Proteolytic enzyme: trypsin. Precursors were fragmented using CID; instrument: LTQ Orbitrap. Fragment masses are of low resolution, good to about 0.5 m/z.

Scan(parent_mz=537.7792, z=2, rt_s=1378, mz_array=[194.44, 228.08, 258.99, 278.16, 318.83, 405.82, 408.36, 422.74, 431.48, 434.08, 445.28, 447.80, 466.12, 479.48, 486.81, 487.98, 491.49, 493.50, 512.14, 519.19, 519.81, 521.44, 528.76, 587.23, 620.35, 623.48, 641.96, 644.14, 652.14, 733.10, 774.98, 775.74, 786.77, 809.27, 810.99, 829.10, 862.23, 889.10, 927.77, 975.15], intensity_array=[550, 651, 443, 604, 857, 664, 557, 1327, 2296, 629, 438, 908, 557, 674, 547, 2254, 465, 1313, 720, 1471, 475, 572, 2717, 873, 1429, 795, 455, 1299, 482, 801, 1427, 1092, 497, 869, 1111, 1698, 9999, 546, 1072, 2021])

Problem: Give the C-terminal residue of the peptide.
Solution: K, lysine.

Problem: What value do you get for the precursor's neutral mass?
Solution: It comes to 1073.544 Da, via (m/z − 1.00728) × 2.

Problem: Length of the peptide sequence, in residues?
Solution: 10 residues in total.

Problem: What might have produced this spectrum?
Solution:
1) VLSMGPEDVK (prob. 99%)

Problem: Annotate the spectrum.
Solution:
228.08	y2-H2O
422.74	y8-H2O++
431.48	y8++
487.98	b5
528.76	prec-H2O++
587.23	y5
644.14	y6
774.98	y7
829.10	b8
862.23	y8
975.15	y9

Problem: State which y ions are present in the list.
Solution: y5, y6, y7, y8 and y9.

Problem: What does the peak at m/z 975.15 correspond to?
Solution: It is y9 at m/z 975.15: the last 9 residues (LSMGPEDVK), charge 1+.